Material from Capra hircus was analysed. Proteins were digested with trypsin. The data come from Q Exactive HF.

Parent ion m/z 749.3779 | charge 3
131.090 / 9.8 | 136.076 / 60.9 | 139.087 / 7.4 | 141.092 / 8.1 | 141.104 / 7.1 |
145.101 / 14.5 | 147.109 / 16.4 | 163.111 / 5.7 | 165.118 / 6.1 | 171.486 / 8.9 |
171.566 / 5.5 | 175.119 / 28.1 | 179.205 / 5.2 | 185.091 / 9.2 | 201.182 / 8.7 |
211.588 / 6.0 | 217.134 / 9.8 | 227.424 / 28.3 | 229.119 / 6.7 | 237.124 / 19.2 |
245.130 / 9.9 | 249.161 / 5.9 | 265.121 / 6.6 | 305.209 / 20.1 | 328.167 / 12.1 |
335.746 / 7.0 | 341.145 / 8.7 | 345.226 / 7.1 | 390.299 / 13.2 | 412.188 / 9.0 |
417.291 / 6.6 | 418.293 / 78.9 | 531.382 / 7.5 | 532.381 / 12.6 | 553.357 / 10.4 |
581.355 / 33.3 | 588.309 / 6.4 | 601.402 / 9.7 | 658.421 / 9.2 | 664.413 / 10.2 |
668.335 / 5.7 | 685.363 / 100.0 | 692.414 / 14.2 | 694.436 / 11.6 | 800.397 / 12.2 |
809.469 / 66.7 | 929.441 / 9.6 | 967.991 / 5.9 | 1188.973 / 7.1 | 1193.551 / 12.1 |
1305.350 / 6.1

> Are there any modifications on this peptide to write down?
Yes. Mods: an iTRAQ 8-plex tag on the N-terminus.

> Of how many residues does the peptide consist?
Length: 16 residues.

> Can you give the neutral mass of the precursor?
Subtract 1.00728 from the m/z and multiply the result by 3: 2245.112 Da.

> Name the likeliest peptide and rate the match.
(itraq8)-IYIDPFTYEDPNEAVR, confident

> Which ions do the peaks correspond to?
136.076 -> imm Y, 175.119 -> y1, 217.134 -> int PF-CO, 229.119 -> int ID, 245.130 -> int PF, 341.145 -> int PNE, 345.226 -> y3, 390.299 -> a1, 412.188 -> int FTY, 418.293 -> b1, 553.357 -> a2, 581.355 -> b2, 588.309 -> y5, 668.335 -> y6-NH3, 685.363 -> y6, 694.436 -> b3, 800.397 -> y7, 809.469 -> b4, 929.441 -> y8, 1193.551 -> y10

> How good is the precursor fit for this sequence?
Calc. m/z 749.3809, error -4.0 ppm.

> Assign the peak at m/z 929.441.
What appears at m/z 929.441 is y8, namely the last 8 residues (EDPNEAVR), charge 1+.

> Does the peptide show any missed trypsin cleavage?
No missed sites.